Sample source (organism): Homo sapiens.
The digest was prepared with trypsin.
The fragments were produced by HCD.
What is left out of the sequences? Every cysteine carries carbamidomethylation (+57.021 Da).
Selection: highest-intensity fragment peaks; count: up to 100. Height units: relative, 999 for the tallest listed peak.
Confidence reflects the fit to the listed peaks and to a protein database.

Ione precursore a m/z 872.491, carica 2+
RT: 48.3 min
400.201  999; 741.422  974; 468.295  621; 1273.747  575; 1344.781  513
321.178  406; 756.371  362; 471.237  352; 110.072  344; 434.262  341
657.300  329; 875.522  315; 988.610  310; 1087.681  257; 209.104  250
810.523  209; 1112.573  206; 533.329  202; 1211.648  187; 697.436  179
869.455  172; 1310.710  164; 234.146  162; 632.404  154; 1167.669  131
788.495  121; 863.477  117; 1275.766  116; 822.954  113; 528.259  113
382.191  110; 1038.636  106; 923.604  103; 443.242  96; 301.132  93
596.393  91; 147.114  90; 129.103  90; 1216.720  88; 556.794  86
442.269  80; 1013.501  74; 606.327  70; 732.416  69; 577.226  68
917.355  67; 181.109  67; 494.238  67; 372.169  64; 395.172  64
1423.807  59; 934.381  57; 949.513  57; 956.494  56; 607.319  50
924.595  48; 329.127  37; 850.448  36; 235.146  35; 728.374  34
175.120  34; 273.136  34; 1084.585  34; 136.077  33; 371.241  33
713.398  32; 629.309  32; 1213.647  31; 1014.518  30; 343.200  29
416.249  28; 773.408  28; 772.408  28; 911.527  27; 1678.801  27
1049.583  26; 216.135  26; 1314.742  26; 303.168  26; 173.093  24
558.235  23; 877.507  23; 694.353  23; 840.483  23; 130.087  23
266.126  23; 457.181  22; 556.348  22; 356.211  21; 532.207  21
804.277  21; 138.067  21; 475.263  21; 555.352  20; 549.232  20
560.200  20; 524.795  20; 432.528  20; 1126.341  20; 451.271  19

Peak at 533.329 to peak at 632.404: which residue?
The gap equals 99.075 and corresponds to valine (V), which has a residue mass of 99.068.

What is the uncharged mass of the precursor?
By the relation M = (m/z − 1.00728) × 2, M is 1742.967 Da.

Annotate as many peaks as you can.
y1 (147.11) | y2 (234.15) | y3 (321.18) | y4 (434.26) | y5 (533.33) | y6 (632.40) | y8 (788.50) | y9 (875.52) | y10 (988.61) | y11 (1087.68) | y12 (1216.72) | y13 (1273.75) | y14 (1344.78) | y15^2 (741.42) | y16^2 (822.95) | b3 (400.20) | b4 (471.24) | b5 (528.26) | b6 (657.30) | b7 (756.37) | b8 (869.46) | b9 (956.49) | b10 (1013.50) | b11 (1112.57) | b11^2 (556.79) | b12 (1211.65) | b12^2 (606.33) | b13 (1310.71) | b14 (1423.81) | y1-18 (129.10) | y1-17 (130.09) | y2-18 (216.14) | y3-18 (303.17) | y4-18 (416.25) | y15-18^2 (732.42) | b3-18 (382.19) | a2 (235.15) | a4 (443.24) | a6 (629.31) | a7 (728.37) | a11 (1084.59) | p-18^2 (863.48) | internal HA-28 (181.11) | internal HA (209.10) | internal HAG (266.13) | internal YH-28 (273.14) | internal YH (301.13) | internal SGVV (343.20) | internal YHA (372.17) | internal HAGE (395.17) | imm. H (110.07) | imm. Y (136.08)

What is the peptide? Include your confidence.
VYHAGEVLSGVVVISSK [99%]